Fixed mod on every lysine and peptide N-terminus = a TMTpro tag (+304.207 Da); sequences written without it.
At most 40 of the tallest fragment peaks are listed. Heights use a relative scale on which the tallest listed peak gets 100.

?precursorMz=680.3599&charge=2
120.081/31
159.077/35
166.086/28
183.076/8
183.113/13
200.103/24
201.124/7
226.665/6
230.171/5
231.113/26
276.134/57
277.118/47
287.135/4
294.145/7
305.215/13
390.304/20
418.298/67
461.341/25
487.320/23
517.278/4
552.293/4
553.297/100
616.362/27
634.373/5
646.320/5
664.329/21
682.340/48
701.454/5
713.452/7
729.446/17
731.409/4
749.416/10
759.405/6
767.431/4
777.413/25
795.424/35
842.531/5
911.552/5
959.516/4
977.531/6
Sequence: LC[+31.9898]ELLSAQF
Est. probability: 0.90
Precursor error: -1.8 ppm; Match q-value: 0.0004; Source protein: AP-2 complex subunit alpha-2 (AP2A2, O94973); Protein positions: 931-939; Organism: Homo sapiens; Measured neutral mass: 1358.705 Da
Labelled peaks: immonium F at 120.08; internal-SA at 159.08; y1 at 166.09; internal-LS-H2O at 183.11; internal-AQ at 200.10; internal-LS at 201.12; y2-H2O at 276.13; y2-NH3 at 277.12; internal-SAQ at 287.14; y2 at 294.15; intact tag at 305.22; a1 at 390.30; b1 at 418.30; b2 at 553.30; b3-H2O at 664.33; b3 at 682.34; a4 at 767.43; b4-H2O at 777.41; b4 at 795.42; b6-H2O at 977.53

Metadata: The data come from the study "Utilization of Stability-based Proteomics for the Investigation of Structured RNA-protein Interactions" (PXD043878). The biological material was derived from Homo sapiens. Sample conditions: strain: LNCaP; material: nuclear lysate. Enzyme: trypsin. Instrument used: Orbitrap Exploris 480. Fragmentation used: HCD.